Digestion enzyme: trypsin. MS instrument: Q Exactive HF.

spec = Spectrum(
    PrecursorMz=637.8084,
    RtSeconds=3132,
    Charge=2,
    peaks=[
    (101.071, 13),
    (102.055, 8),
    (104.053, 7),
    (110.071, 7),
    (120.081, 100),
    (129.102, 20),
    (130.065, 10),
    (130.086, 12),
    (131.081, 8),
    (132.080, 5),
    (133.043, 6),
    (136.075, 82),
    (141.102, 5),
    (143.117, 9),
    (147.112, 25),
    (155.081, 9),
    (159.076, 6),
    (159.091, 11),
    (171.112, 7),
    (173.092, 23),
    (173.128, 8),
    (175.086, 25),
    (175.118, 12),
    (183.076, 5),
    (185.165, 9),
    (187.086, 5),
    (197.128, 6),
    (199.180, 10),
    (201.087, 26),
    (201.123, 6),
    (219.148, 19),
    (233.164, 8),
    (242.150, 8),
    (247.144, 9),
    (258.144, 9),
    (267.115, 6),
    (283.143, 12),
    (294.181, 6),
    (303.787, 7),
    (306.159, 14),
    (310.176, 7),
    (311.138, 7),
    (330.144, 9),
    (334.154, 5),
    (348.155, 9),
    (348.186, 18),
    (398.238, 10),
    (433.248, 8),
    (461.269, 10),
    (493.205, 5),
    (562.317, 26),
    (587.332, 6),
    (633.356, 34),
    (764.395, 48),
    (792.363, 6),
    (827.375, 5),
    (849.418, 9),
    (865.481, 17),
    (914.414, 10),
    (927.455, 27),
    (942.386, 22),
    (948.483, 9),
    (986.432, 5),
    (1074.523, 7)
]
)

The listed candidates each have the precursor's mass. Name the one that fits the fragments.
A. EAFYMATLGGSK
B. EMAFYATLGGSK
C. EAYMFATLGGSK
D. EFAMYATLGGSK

The answer is A.

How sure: high, 99%
Peak annotations: a1 = 102.055 | M immonium = 104.053 | F immonium = 120.081 | y1-H2O = 129.102 | y1-NH3 = 130.086 | Y immonium = 136.075 | int. LG-CO = 143.117 | y1 = 147.112 | int. LG = 171.112 | a2 = 173.092 | b2-H2O = 183.076 | b2 = 201.087 | int. FY-CO = 283.143 | int. FY = 311.138 | b3-H2O = 330.144 | b3 = 348.155 | y4 = 348.186 | y5 = 461.269 | b4-H2O = 493.205 | y6 = 562.317 | y7 = 633.356 | y8 = 764.395 | y9 = 927.455 | y10 = 1074.523